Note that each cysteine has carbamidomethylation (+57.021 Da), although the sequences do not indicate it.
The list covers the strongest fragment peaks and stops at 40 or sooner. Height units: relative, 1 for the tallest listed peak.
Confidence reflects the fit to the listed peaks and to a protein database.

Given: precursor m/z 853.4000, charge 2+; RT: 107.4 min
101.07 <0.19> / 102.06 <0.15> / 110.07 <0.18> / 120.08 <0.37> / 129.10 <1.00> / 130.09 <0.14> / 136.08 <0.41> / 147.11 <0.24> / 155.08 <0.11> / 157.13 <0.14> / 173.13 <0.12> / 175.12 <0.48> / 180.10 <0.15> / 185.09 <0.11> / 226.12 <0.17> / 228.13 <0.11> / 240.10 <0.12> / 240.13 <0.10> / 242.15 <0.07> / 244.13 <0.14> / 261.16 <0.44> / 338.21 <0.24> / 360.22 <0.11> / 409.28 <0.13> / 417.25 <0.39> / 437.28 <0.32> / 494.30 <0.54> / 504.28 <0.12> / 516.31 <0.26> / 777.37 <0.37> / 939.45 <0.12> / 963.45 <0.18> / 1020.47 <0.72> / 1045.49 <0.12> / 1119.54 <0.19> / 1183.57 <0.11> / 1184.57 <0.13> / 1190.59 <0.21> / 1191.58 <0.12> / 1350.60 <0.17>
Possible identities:
- GGLQCAVGWGSEEVTR, probability 99%
Modified residues: only the fixed ones; Chemical formula: C71H112N22O25S; Precursor mass error: -2.1 ppm; Matched intensity: 31%; Bond coverage: 9 of 15; Protein: Rho GTPase-activating protein 22 (ARHGAP22, Q7Z5H3); Protein positions: 362-377; Observed mass: 1704.785 Da
What each peak is: y1 at 175.12; y4 at 504.28; y7 at 777.37; y8 at 963.45; y9 at 1020.47; y10 at 1119.54; y11 at 1190.59; y12 at 1350.60; b3 at 228.13; Imm-Q at 101.07; Imm-E at 102.06

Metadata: This one is from Homo sapiens. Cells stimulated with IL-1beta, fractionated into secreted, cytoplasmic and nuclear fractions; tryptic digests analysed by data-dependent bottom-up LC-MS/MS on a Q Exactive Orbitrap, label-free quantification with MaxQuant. The sample: strain: HUVEC (primary human umbilical vein endothelial cells); material: endothelial cells; treatment: interleukin 1-beta; extract: nuclear protein fraction; method: label-free DDA, Q Exactive. Digest: trypsin. Peptide fragmentation: HCD.